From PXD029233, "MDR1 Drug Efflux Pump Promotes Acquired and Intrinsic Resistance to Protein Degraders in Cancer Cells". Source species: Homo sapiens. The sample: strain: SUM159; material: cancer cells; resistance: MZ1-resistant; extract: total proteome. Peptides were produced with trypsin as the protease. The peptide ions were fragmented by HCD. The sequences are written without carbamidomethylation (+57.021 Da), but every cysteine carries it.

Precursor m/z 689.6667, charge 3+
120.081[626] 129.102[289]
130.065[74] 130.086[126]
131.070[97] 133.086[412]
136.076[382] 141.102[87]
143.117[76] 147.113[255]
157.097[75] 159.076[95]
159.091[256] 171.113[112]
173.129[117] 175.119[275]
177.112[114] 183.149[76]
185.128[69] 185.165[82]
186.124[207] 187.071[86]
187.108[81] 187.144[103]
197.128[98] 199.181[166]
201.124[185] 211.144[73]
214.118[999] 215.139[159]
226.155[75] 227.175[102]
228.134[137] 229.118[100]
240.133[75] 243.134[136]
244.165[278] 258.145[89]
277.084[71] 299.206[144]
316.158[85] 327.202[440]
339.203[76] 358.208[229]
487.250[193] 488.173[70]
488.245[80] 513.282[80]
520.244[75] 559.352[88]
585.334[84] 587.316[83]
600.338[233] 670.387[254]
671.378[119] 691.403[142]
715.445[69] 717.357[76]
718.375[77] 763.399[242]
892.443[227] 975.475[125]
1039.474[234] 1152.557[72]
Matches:
  (+43.01)-GIIWGEDTLM(+15.99)EYLENPK (high, 85%)
Modified residues: carbamylation on the N-terminus and oxidation on M10 | Formula: C92H139N21O31S | Precursor mass error: +5.6 ppm | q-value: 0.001 | Source protein: Cytochrome c (CYCS, P99999) | Position in protein: 57-73 | Taxon: Homo sapiens | Observed mass: 2065.978 Da
Peaks accounted for:
120.081[626] [?] 129.102[289] [y1-H2O+]
130.065[74] [?] 130.086[126] [y1-NH3+]
131.070[97] [?] 133.086[412] [?]
136.076[382] [immonium Y] 141.102[87] [?]
143.117[76] [?] 147.113[255] [y1+]
157.097[75] [?] 159.076[95] [int GE-CO]
159.091[256] [immonium W] 171.113[112] [?]
173.129[117] [?] 175.119[275] [?]
177.112[114] [?] 183.149[76] [?]
185.128[69] [?] 185.165[82] [?]
186.124[207] [a2+] 187.071[86] [int GE]
187.108[81] [?] 187.144[103] [int TL-CO]
197.128[98] [int TL-H2O] 199.181[166] [int II-CO]
201.124[185] [?] 211.144[73] [?]
214.118[999] [b2+] 215.139[159] [int TL]
226.155[75] [y2-H2O+] 227.175[102] [int II]
228.134[137] [?] 229.118[100] [?]
240.133[75] [?] 243.134[136] [int LE]
244.165[278] [y2+] 258.145[89] [?]
277.084[71] [int M(+15.99)E] 299.206[144] [a3+]
316.158[85] [?] 327.202[440] [b3+]
339.203[76] [?] 358.208[229] [y3+]
487.250[193] [y4+] 488.173[70] [int WGED]
488.245[80] [y8-CH4SO++] 513.282[80] [b4+]
520.244[75] [y8++] 559.352[88] [?]
585.334[84] [?] 587.316[83] [?]
600.338[233] [y5+] 670.387[254] [?]
671.378[119] [?] 691.403[142] [?]
715.445[69] [?] 717.357[76] [?]
718.375[77] [?] 763.399[242] [y6+]
892.443[227] [y7+] 975.475[125] [y8-CH4SO+]
1039.474[234] [y8+] 1152.557[72] [y9+]